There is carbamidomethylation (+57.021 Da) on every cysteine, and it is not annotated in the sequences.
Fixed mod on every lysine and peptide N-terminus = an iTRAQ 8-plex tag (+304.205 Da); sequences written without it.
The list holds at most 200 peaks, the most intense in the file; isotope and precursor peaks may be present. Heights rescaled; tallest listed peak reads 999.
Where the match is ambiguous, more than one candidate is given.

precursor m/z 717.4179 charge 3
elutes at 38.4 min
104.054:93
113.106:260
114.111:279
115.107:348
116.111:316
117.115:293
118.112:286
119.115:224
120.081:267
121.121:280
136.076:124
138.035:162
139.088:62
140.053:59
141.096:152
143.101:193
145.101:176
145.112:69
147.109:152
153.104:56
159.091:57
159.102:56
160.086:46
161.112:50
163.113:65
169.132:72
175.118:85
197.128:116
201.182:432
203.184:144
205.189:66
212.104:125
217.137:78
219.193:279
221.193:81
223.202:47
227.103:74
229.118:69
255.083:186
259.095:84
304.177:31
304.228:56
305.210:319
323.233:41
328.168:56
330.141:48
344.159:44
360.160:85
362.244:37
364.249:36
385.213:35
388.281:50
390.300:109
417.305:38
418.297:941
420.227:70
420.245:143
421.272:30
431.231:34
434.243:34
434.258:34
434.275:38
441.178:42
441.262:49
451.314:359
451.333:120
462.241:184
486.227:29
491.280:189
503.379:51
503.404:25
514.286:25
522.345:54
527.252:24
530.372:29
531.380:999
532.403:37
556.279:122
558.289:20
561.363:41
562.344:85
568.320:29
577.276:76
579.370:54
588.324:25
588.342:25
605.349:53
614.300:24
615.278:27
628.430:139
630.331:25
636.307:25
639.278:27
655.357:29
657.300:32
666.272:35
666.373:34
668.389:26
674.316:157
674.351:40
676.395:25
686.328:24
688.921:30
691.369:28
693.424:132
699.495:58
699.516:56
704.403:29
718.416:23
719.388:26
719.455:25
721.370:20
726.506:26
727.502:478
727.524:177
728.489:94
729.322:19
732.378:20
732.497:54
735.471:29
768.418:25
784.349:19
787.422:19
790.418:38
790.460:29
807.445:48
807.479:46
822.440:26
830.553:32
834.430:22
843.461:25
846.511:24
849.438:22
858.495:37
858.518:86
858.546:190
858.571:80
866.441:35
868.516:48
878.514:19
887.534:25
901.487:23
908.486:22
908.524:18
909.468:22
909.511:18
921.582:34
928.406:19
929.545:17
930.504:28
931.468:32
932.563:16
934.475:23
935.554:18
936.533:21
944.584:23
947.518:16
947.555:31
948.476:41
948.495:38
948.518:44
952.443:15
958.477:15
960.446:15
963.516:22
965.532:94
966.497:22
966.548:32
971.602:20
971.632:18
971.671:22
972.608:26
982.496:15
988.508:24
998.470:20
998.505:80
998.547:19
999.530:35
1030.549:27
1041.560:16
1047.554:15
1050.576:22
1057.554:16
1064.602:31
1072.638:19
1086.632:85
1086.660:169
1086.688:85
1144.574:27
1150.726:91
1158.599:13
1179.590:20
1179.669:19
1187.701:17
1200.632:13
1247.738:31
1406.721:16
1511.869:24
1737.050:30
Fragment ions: 451.314: y1 +K, 579.370: y2 +Q, 693.424: y3 +N, 807.479: y4 +N, 908.524: y5 +T, 965.532: y6 +G, 1064.602: y7 +V, 418.297: b1 +I, 531.380: b2 +L, 628.430: b3 +P, 727.502: b4 +V, 858.546: b5 +M, 971.632: b6 +L, 1086.660: b7 +D, 561.363: y2-H2O, 562.344: y2-NH3, 676.395: y3-NH3, 947.518: y6-H2O, 948.495: y6-NH3, 1047.554: y7-NH3, 1406.721: y10-NH3, 390.300: a1, 503.379: a2, 830.553: a5, 328.168: int. PVM, 330.141: int. TNN, 360.160: int. MLD, 556.279: int. PVMLD, 104.054: immonium M, 305.210: cleaved tag, 113.106: tag reporter, 114.111: tag reporter, 115.107: tag reporter, 116.111: tag reporter, 117.115: tag reporter, 118.112: tag reporter, 119.115: tag reporter, 121.121: tag reporter
Call: ILPVMLDVGTNNQK [99%]
PTMs: only the fixed ones
Calculated mass: 2149.2390 Da
Matched intensity: 45%
Backbone bonds with an ion: 13 of 13
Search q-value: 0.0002
Order taken from the database: none

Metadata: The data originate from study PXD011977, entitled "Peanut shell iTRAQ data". Origin (species): Arachis hypogaea. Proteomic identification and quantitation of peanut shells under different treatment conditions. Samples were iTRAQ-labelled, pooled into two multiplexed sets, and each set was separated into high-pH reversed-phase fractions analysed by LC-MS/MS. iTRAQ-labelled peptides pooled, fractionated by high-pH (pH 9.8) reversed-phase HPLC on a Prominence system, fractions analysed on a TripleTOF 5600. Sample conditions: run type: fraction series; material: shell; extract: high-pH reversed-phase peptide fraction; itraq channels: mixed treatment conditions. enzyme=trypsin. The measurements were made on TripleTOF 5600.